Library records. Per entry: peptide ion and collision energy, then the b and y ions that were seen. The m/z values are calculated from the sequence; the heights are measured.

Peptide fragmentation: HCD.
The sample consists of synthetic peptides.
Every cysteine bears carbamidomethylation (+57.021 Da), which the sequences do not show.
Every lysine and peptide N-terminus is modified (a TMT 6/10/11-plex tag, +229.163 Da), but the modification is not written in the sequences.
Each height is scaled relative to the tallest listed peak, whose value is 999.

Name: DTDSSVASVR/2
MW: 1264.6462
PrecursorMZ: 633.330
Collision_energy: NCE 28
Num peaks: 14
175.119 480 y1
274.187 30 y2
345.197 310 b1
361.219 30 y3
432.257 30 y4
446.245 40 b2
561.272 999 b3
648.304 50 b4
705.389 839 y7
735.336 60 b5
820.416 40 y8
834.404 100 b6
992.473 80 b8
1091.542 110 b9

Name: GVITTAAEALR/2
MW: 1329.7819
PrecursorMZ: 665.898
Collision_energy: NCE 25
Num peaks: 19
175.119 608 y1
287.192 174 b1
359.240 999 y3
386.260 695 b2
499.344 217 b3
522.806 261 y10^2+
559.320 43 y5
600.392 130 b4
630.357 43 y6
701.440 87 b5
731.405 87 y7
772.477 87 b6
832.452 130 y8
843.514 43 b7
945.536 217 y9
972.556 217 b8
1043.593 130 b9
1044.605 87 y10
1156.677 43 b10

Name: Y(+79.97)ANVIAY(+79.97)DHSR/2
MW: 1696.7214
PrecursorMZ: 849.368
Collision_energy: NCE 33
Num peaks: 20
175.119 250 y1
262.151 150 y2
399.210 999 y3
473.200 180 b1
514.237 90 y4
544.237 90 b2
658.280 160 b3
718.796 40 b9^2+
757.348 230 b4
762.312 30 b10^2+
828.304 210 y6
870.432 280 b5
941.388 150 y7
1040.456 50 y8
1154.499 50 y9
1184.499 40 b7
1225.536 70 y10
1299.526 280 b8
1436.585 40 b9
1523.617 30 b10

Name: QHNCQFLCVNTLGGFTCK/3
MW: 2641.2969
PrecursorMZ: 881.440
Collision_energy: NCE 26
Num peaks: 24
376.276 130 y1
449.214 200 b5^2+
495.288 60 b2
522.748 290 b6^2+
536.306 140 y2
556.802 50 y8^2+
579.290 310 b7^2+
637.354 310 y3
659.305 400 b8^2+
708.839 280 b9^2+
765.861 340 b10^2+
784.422 130 y4
816.385 370 b11^2+
841.444 390 y5
873.449 150 y13^2+
897.420 90 b5
898.465 999 y6
901.437 70 b13^2+
929.948 60 b14^2+
1011.549 230 y7
1044.488 80 b6
1112.597 80 y8
1157.572 150 b7
1226.640 160 y9

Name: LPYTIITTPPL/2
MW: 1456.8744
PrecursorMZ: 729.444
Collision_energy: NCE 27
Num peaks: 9
229.155 100 y2
326.207 999 y3
343.254 30 b1
427.255 20 y4
704.418 40 b4
817.502 80 b5
930.586 50 b6
1031.634 60 b7
1132.682 240 b8